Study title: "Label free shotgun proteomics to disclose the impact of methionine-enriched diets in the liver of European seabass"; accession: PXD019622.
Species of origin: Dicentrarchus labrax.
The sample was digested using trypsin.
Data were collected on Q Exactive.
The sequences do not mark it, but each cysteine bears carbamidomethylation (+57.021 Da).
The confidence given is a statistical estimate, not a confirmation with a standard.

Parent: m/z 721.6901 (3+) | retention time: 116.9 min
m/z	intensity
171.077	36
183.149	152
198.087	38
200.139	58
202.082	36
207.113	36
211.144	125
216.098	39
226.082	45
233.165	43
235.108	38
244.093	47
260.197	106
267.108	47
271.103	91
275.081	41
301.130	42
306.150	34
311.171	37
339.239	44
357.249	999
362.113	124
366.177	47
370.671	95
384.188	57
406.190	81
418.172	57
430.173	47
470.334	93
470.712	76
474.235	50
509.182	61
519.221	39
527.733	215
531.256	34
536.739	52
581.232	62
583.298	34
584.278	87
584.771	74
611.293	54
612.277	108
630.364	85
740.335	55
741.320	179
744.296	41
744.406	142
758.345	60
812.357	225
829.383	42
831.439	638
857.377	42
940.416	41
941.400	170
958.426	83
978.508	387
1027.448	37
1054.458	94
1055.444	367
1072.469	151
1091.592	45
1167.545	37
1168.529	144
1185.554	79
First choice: QSLYHEAENLFSNCIPLK - confident
Chemical formula: C96H147N25O30S; Precursor mass error: +0.8 ppm; Matched intensity: 90%; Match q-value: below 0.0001; Protein's organism: Dicentrarchus labrax; Measured neutral mass: 2162.048 Da; Order not fixed by the main ion series: Q1-S2, L3-E6, L17-K18
Fragment assignments:
171.077	36	?
183.149	152	int. IP-CO
198.087	38	b2-H2O
200.139	58	?
202.082	36	int. SN
207.113	36	int. FS-CO
211.144	125	int. IP
216.098	39	b2
226.082	45	int. EN-H2O
233.165	43	?
235.108	38	int. FS
244.093	47	int. EN
260.197	106	y2
267.108	47	int. HE
271.103	91	?
275.081	41	int. NC
301.130	42	int. YH
306.150	34	b5-H2O++
311.171	37	b3-H2O
339.239	44	y3-H2O
357.249	999	y3
362.113	124	int. SNC
366.177	47	?
370.671	95	b6-H2O++
384.188	57	?
406.190	81	b7-H2O++
418.172	57	?
430.173	47	int. YHE
470.334	93	y4
470.712	76	b8-H2O++
474.235	50	b4-H2O
509.182	61	int. FSNC
519.221	39	?
527.733	215	b9-H2O++
531.256	34	?
536.739	52	b9++
581.232	62	?
583.298	34	?
584.278	87	b10-H2O++
584.771	74	b10-NH3++
611.293	54	b5-H2O
612.277	108	b5-NH3
630.364	85	y5
740.335	55	b6-H2O
741.320	179	b6-NH3
744.296	41	?
744.406	142	y6
758.345	60	b6
812.357	225	b7-NH3
829.383	42	b7
831.439	638	y7
857.377	42	?
940.416	41	b8-H2O
941.400	170	b8-NH3
958.426	83	b8
978.508	387	y8
1027.448	37	?
1054.458	94	b9-H2O
1055.444	367	b9-NH3
1072.469	151	b9
1091.592	45	y9
1167.545	37	b10-H2O
1168.529	144	b10-NH3
1185.554	79	b10